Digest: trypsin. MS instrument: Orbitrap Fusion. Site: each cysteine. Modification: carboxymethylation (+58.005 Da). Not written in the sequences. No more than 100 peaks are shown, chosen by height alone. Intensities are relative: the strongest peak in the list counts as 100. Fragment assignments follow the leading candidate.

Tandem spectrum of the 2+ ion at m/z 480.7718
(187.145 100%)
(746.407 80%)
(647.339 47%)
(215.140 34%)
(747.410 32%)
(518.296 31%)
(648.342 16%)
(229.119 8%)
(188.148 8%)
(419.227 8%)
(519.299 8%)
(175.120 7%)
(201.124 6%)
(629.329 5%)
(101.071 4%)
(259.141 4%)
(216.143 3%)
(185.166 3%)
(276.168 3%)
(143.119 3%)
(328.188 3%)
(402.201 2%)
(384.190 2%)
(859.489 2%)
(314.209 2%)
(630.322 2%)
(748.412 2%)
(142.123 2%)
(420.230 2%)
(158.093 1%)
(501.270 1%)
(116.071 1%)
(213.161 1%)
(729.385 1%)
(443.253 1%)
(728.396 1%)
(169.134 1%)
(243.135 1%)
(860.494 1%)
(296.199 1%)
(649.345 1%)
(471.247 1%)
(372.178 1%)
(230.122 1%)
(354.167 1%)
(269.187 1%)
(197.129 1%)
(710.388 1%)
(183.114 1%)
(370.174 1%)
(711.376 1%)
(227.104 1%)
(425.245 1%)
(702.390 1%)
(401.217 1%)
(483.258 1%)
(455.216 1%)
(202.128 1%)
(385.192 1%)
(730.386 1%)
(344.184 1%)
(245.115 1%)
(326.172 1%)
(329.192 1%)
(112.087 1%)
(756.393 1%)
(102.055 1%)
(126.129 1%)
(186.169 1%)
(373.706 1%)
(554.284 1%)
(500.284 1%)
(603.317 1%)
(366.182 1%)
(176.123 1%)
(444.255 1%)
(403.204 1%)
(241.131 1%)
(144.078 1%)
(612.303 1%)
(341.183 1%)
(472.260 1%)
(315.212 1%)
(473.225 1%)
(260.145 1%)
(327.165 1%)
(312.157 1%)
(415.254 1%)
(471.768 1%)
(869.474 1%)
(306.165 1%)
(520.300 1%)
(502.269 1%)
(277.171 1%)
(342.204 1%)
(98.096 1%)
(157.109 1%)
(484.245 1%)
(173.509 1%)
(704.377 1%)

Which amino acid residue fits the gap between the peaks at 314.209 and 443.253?
The gap comes to 129.044. The residue that fits is glutamate (E), residue mass 129.043.

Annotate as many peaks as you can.
175.120 y1+; 276.168 y2+; 419.227 y3+; 518.296 y4+; 647.339 y5+; 746.407 y6+; 373.706 y6++; 859.489 y7+; 215.140 b2+; 314.209 b3+; 443.253 b4+; 157.109 y1-H2O+; 158.093 y1-NH3+; 259.141 y2-NH3+; 401.217 y3-H2O+; 402.201 y3-NH3+; 500.284 y4-H2O+; 501.270 y4-NH3+; 629.329 y5-H2O+; 728.396 y6-H2O+; 729.385 y6-NH3+; 197.129 b2-H2O+; 296.199 b3-H2O+; 425.245 b4-H2O+; 187.145 a2+; 415.254 a4+; 471.768 parent-H2O++; 472.260 parent-NH3++; 185.166 LV-CO internal; 201.124 VE-CO internal; 213.161 LV internal; 227.104 E(me)T-H2O internal; 229.119 VE internal; 243.135 VE(me) internal; 245.115 E(me)T internal; 326.172 VE(me)T-H2O internal; 328.188 VEV internal; 342.204 LVE internal; 344.184 VE(me)T internal; 354.167 EVE(me)-H2O internal; 372.178 EVE(me) internal; 471.247 VEVE(me) internal; 473.225 EVE(me)T internal; 102.055 imm E; 112.087 imm R-NH3; 176.123 y1+ 13C; 186.169 LV-CO internal 13C; 188.148 a2+ 13C; 202.128 VE-CO internal 13C; 216.143 b2+ 13C; 230.122 VE internal 13C; 260.145 y2-NH3+ 13C; 277.171 y2+ 13C; 315.212 b3+ 13C; 329.192 VEV internal 13C; 403.204 y3-NH3+ 13C; 420.230 y3+ 13C; 444.255 b4+ 13C; 502.269 y4-NH3+ 13C; 519.299 y4+ 13C; 520.300 y4+ 13C2; 648.342 y5+ 13C; 649.345 y5+ 13C2; 730.386 y6-NH3+ 13C; 747.410 y6+ 13C; 748.412 y6+ 13C2; 860.494 y7+ 13C

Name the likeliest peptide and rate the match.
- TLVEVE(me)TR (confidence 90%)